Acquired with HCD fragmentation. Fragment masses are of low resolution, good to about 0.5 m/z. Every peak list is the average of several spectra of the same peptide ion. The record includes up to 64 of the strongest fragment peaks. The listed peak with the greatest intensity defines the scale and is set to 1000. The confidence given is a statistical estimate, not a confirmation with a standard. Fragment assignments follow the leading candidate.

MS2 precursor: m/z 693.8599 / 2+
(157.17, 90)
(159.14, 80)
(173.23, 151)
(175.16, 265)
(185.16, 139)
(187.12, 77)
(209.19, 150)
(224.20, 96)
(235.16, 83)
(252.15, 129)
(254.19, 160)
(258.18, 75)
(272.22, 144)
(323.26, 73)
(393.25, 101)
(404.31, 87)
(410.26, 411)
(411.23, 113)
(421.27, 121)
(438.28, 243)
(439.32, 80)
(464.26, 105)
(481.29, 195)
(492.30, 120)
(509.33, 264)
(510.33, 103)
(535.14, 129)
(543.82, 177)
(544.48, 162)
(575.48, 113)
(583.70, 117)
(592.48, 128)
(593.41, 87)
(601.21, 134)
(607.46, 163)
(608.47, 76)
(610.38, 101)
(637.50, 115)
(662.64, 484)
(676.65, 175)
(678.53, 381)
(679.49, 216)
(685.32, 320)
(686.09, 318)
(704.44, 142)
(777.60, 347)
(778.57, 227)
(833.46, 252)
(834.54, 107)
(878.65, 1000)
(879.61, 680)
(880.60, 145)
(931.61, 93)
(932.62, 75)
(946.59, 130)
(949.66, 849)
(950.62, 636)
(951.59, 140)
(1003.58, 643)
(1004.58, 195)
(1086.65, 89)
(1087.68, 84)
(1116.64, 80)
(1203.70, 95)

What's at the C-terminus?
That is arginine (R).

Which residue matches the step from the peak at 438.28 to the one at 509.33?
The gap amounts to 71.05; the matching residue is alanine (A) at residue mass 71.04.

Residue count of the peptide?
13 residues long.

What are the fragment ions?
175.16	y1 +R
607.46	y5
678.53	y6 +A
777.60	y7 +V
878.65	y8 +T
949.66	y9 +A
1086.65	y10 +H
601.21	y11++ +N
187.12	b2 +GE
438.28	b4 +NH
509.33	b5 +A
610.38	b6 +T
157.17	y1-H2O
404.31	y3-NH3
931.61	y9-H2O
492.30	b5-NH3
159.14	a2
410.26	a4
481.29	a5
421.27	b4-NH3 or y3
685.32	precursor-H2O++
439.32	b4 M+1
510.33	b5 M+1
608.47	y5 M+1
679.49	y6 M+1
778.57	y7 M+1
879.61	y8 M+1
950.62	y9 M+1

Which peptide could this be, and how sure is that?
GENHATVASVFVR
ID confidence: very high

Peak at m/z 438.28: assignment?
The peak at m/z 438.28 is assigned to b4, which represents the first 4 residues (GENH), charge 1+.

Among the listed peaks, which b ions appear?
b2, b4, b5 and b6.